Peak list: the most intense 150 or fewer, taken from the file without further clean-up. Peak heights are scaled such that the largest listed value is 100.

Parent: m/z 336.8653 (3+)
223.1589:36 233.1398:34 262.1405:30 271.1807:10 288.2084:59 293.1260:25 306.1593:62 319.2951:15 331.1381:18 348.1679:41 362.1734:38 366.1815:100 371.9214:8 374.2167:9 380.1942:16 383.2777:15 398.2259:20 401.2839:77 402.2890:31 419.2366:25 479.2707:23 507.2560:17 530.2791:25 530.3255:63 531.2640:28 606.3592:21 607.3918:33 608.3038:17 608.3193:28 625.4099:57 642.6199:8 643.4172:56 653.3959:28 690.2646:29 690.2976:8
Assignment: DLHLEILR (good)
Theoretical neutral mass: 1007.5764 Da; Explained intensity: 51%; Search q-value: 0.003; Organism: Homo sapiens; Precursor neutral mass: 1007.574 Da; Order not fixed by the main ion series: D1-H3, L7-R8
Peak identities:
mz,ion
366.1815,b3
401.2839,y3
530.3255,y4
288.2084,y2
625.4099,y5-H2O
643.4172,y5
348.1679,b3-H2O
402.2890,y3 13C
479.2707,b4
608.3038,b5
380.1942,int. HLE
383.2777,y3-H2O
271.1807,y2-NH3

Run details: The sample originates from Homo sapiens. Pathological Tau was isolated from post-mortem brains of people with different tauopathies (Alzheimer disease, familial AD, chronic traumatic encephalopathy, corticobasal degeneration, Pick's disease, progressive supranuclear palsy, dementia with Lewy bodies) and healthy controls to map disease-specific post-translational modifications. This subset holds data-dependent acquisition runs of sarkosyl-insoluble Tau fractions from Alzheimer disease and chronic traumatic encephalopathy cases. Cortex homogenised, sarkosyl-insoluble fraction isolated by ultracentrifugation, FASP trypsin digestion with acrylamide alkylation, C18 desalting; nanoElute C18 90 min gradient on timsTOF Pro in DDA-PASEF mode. Experimental condition: material: cerebral cortex; clinical group: chronic traumatic encephalopathy; extract: sarkosyl-insoluble fraction. Proteins were proteolysed with trypsin. Note that the instrument was timsTOF Pro.